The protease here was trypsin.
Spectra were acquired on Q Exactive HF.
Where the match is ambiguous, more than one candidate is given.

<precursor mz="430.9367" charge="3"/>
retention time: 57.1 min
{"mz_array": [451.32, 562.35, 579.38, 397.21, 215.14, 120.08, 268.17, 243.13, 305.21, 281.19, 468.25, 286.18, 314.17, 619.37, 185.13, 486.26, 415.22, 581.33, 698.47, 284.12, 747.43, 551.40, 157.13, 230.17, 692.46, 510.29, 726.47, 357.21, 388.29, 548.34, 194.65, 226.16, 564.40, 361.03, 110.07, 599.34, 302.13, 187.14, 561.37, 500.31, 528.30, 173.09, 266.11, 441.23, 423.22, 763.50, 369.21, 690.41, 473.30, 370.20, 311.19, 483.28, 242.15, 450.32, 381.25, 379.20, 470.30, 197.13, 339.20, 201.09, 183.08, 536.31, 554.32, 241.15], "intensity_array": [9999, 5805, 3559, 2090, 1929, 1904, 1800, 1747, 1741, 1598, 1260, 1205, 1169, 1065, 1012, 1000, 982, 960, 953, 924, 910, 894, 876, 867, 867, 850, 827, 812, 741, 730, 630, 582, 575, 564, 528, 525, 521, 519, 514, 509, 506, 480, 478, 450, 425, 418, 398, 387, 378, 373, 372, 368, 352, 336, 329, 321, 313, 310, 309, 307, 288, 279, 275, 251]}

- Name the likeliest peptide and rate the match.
  LEATLALQK(+304.21) - 99%

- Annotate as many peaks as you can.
  157.13: int LA-CO, 173.09: int AT, 183.08: int EA-H2O, 185.13: int LA, 201.09: int EA, 215.14: a2, 226.16: y1^2+, 242.15: int LQ, 243.13: b2, 284.12: int EAT-H2O, 286.18: a3, 302.13: int EAT, 305.21: intact tag, 314.17: b3, 357.21: int ATLA, 397.21: b4-H2O, 415.22: b4, 451.32: y1, 500.31: a5, 510.29: b5-H2O, 528.30: b5, 561.37: y2-H2O, 562.35: y2-NH3, 579.38: y2, 581.33: b6-H2O, 599.34: b6, 692.46: y3, 763.50: y4